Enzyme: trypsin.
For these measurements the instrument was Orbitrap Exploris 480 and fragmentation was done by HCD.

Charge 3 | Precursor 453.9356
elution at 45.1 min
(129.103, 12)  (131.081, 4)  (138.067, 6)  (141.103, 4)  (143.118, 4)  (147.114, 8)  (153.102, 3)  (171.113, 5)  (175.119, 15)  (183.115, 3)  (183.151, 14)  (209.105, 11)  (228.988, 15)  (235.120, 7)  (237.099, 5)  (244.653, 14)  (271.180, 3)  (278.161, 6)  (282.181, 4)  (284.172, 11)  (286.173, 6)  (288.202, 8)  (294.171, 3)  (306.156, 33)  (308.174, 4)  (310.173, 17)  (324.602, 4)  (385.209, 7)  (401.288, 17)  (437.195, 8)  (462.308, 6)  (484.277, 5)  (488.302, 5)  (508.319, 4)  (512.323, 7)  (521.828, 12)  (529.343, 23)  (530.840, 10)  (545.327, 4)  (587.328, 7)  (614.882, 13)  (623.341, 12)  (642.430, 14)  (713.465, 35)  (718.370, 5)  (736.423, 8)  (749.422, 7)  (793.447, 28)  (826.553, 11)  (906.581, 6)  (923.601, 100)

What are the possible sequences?
MPAHPIALQLIR
Est. probability: 0.99
Other candidates: none

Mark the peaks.
175.119 -> y1 +R | 288.202 -> y2 +I | 401.288 -> y3 +L | 529.343 -> y4 +Q | 642.430 -> y5 +L | 713.465 -> y6 +A | 826.553 -> y7 +I | 923.601 -> y8 +P | 462.308 -> y8++ | 530.840 -> y9++ +H | 614.882 -> y11++ +PA | 437.195 -> b4 | 718.370 -> b7 +PIA | 271.180 -> y2-NH3 | 512.323 -> y4-NH3 | 906.581 -> y8-NH3 | 209.105 -> internal AH | 235.120 -> internal HP | 282.181 -> internal PIA | 306.156 -> internal PAH | 587.328 -> internal PAHPIA

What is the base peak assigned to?
m/z 923.601 is labelled y8, which refers to the last 8 residues (PIALQLIR), charge 1+.

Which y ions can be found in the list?
y1, y2, y3, y4, y5, y6, y7, y8, y9 and y11.